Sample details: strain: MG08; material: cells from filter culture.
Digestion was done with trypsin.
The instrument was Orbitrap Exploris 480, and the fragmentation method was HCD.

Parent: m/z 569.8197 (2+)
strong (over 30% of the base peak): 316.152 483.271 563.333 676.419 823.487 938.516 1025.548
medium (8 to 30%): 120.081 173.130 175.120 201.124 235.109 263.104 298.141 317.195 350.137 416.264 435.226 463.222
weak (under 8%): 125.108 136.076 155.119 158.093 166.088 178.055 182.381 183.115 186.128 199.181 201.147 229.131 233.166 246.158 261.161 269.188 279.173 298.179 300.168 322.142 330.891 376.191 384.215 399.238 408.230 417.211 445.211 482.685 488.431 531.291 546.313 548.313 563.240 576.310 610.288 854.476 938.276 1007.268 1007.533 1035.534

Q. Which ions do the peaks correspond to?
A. imm. F = 120.081; y1-NH3+ = 158.093; a2+ = 173.130; y1+ = 175.120; b2-H2O+ = 183.115; b2+ = 201.124; y2-NH3+ = 229.131; internal FL-CO = 233.166; internal DF-CO = 235.109; y2+ = 246.158; internal FL = 261.161; internal DF = 263.104; b3-H2O+ = 298.141; y3-NH3+ = 300.168; b3+ = 316.152; y3+ = 317.195; internal SDF = 350.137; internal DFL = 376.191; y4-NH3+ = 399.238; internal FLF = 408.230; y4+ = 416.264; a4+ = 435.226; b4-H2O+ = 445.211; b4+ = 463.222; a5+ = 548.313; y5+ = 563.333; b5+ = 576.310; y6+ = 676.419; y7+ = 823.487; y8+ = 938.516; y9-H2O+ = 1007.533; y9+ = 1025.548

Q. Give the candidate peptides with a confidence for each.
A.
1) LSDFLFVAAR (0.99)